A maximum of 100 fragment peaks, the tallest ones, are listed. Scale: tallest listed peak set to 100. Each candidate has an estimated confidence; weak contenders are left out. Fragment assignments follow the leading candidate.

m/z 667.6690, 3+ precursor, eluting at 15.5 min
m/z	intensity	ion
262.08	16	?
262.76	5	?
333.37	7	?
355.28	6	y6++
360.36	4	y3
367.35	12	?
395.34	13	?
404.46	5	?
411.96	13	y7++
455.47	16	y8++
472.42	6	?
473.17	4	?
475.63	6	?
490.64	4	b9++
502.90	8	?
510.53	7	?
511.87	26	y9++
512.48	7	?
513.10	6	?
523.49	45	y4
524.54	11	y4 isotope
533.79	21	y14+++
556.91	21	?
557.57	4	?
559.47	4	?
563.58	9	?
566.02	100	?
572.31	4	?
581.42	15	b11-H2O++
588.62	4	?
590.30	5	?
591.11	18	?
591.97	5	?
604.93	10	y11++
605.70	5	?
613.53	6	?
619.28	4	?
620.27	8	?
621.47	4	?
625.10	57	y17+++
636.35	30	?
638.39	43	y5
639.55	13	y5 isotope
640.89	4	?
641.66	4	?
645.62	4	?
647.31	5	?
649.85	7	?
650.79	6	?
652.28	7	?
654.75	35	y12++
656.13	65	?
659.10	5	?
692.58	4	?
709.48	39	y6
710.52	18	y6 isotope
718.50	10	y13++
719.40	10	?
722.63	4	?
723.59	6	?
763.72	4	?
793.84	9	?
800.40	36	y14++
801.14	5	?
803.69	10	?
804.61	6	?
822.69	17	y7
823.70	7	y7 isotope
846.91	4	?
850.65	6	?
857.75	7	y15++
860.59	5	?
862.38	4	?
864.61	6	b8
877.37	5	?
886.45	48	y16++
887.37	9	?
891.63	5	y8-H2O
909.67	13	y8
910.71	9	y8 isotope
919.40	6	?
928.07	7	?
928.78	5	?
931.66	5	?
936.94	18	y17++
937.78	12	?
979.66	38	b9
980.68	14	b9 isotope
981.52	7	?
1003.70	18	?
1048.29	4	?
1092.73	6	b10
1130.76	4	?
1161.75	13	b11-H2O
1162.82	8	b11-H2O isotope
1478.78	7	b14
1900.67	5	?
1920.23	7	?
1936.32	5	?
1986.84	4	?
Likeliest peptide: (+42.01)-STGDYKVADISLADYGRK
ID confidence: 0.99
Modifications: acetylation on the N-terminus | Chemical formula: C87H137N23O31 | Theoretical neutral mass: 1999.9851 Da | Error: +0.0 ppm | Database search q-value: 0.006 | Protein's organism: Phaeodactylum tricornutum

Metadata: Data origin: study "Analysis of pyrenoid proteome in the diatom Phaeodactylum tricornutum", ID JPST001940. Organism of origin: Phaeodactylum tricornutum. In vivo crosslinking with photoreactive amino acids, enrichment of Rubisco (RbcL)-containing fractions, LC-MS/MS on an LTQ Orbitrap. Enzymatic digestion was performed using trypsin. What were the spectra measured on? LTQ Orbitrap. MS2 resolution: low (0.5 m/z tolerance).